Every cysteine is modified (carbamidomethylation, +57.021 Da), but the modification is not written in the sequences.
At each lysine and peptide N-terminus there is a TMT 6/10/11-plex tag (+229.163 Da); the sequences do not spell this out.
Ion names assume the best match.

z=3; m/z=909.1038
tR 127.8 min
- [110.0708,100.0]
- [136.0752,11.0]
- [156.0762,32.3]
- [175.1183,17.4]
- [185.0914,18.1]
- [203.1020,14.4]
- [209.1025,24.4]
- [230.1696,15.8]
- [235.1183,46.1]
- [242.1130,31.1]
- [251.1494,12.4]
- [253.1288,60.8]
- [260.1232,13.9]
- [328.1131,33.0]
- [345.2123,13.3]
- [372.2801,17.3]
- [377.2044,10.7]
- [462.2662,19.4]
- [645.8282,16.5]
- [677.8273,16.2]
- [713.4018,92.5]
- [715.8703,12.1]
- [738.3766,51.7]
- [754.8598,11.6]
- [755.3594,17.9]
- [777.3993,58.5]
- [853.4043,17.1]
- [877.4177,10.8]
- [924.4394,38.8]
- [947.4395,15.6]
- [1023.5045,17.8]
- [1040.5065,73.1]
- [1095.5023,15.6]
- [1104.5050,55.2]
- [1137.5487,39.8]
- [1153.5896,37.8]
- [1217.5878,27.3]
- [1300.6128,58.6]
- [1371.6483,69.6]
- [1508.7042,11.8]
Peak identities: [(175.1183, "y1"), (462.2662, "y4"), (738.3766, "y6"), (853.4043, "y7"), (924.4394, "y8"), (1023.5045, "y9"), (1137.5487, "y10"), (1300.6128, "y11"), (1371.6483, "y12"), (1508.7042, "y13"), (754.8598, "y13++"), (377.2044, "b1"), (777.3993, "b5"), (1104.5050, "b8"), (1217.5878, "b9"), (677.8273, "b10++"), (713.4018, "b5-CH4SO"), (1040.5065, "b8-CH4SO"), (1153.5896, "b9-CH4SO"), (209.1025, "int. HA"), (251.1494, "int. IH"), (328.1131, "int. DPD"), (110.0708, "immonium H"), (136.0752, "immonium Y"), (230.1696, "tag ion"), (755.3594, "y13++ 13C")]
Assignment: M(ox)IATDPDDIHAYNVADFESLSR
P(correct): 99%
Molecular formula: C115[13C]4H182N29[15N]O41S | Theoretical neutral mass: 2724.2904 Da | Share of listed intensity explained: 75% | Bond coverage: 13 of 21 | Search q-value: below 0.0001 | Protein match: Collagen type XII alpha 1 chain (COL12A1, A0ABI7XGY5) | Position in protein: 1345-1366 | Species: Felis catus | Order not shown by the fragments: I2-D5, P6-D8, F17-E18, S19-S21

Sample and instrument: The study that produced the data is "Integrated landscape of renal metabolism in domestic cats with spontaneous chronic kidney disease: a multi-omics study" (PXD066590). Species of origin: Felis catus. Experimental condition: material: kidney cortex. Digestion was done with trypsin. For these measurements the instrument was Orbitrap Fusion Lumos.